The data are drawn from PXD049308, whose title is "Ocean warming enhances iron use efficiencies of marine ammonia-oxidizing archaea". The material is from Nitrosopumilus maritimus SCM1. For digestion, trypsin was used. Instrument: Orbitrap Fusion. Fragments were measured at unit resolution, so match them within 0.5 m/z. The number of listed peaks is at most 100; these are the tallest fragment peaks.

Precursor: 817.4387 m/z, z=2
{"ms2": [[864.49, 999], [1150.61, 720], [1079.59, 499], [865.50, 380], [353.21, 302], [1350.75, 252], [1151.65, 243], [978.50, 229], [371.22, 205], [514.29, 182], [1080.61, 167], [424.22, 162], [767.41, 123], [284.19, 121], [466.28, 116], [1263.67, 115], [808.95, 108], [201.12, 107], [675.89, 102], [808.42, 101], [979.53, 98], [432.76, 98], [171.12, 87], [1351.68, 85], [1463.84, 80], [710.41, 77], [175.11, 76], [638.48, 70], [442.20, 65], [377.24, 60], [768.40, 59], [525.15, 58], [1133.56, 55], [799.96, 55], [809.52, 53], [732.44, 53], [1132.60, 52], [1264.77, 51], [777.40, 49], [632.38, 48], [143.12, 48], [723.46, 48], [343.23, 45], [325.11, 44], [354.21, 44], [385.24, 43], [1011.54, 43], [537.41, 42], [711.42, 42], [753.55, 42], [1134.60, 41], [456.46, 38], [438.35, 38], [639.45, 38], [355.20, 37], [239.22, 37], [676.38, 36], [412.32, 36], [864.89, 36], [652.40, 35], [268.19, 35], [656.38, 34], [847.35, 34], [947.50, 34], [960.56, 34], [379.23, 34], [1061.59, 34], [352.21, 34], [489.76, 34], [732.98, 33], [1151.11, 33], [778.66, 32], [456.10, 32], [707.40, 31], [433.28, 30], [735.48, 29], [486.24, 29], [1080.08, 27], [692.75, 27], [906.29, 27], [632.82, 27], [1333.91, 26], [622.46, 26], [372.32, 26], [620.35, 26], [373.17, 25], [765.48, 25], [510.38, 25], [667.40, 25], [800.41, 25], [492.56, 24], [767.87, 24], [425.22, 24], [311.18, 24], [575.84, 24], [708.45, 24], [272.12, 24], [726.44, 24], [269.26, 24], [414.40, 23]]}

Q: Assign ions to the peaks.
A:
175.11,y1 +R
377.24,y3 +SD
514.29,y4 +H
710.41,y6 +PV
767.41,y7 +G
864.49,y8 +P
432.76,y8²⁺
978.50,y9 +N
489.76,y9²⁺
1079.59,y10 +T
1150.61,y11 +A
575.84,y11²⁺
1263.67,y12 +I
632.38,y12²⁺
1350.75,y13 +S
675.89,y13²⁺
1463.84,y14 +I
732.44,y14²⁺
171.12,b2 +GI
284.19,b3 +I
371.22,b4 +S
656.38,b7 +IAT
960.56,y9-H2O
1061.59,y10-H2O
1132.60,y11-H2O
1133.56,y11-NH3
353.21,b4-H2O
466.28,b5-H2O
537.41,b6-H2O
638.48,b7-H2O
753.55,b8-NH3
143.12,a2
343.23,a4
808.42,precursor-H2O²⁺
354.21,b4-H2O M+1
372.32,b4 M+1
711.42,y6 M+1
979.53,y9 M+1
1134.60,y11-NH3 M+1
1264.77,y12 M+1
1351.68,y13 M+1

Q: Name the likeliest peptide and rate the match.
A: GIISIATNPGPVHSDR
Probability correct: 99%

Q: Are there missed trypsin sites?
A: It has none.